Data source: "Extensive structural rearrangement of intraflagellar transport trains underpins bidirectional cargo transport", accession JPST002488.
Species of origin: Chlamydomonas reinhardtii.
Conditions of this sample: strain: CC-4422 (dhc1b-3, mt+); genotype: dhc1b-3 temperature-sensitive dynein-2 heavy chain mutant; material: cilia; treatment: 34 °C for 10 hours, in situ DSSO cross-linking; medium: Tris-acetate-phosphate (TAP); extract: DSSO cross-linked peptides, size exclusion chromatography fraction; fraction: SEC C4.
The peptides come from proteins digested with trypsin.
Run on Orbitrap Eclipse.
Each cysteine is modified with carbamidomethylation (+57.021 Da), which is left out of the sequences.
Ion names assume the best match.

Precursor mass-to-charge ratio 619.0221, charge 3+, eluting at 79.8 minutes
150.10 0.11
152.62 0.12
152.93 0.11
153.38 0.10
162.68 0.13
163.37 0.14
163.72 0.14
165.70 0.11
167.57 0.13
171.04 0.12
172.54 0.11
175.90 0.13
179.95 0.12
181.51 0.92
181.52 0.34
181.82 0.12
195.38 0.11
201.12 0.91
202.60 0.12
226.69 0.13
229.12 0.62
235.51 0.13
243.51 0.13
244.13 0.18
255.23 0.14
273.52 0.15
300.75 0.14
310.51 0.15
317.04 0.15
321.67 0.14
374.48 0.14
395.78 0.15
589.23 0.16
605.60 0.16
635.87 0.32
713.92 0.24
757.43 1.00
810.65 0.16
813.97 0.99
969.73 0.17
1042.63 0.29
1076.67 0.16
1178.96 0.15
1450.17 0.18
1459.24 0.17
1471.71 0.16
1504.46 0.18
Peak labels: 201.12 -> a2, 229.12 -> b2, 244.13 -> SGV internal, 635.87 -> y11++, 713.92 -> y13++, 757.43 -> y14++, 813.97 -> y15++, 1042.63 -> y9
Assignment: DLLSGVVELDEGLVIRK
Confidence: 0.90
Modifications: none | Share of listed intensity explained: 42% | Bonds covered: 5 of 16 | Residues the ladder does not order: D1-L2, G5-V6, V7-E8, L9-K17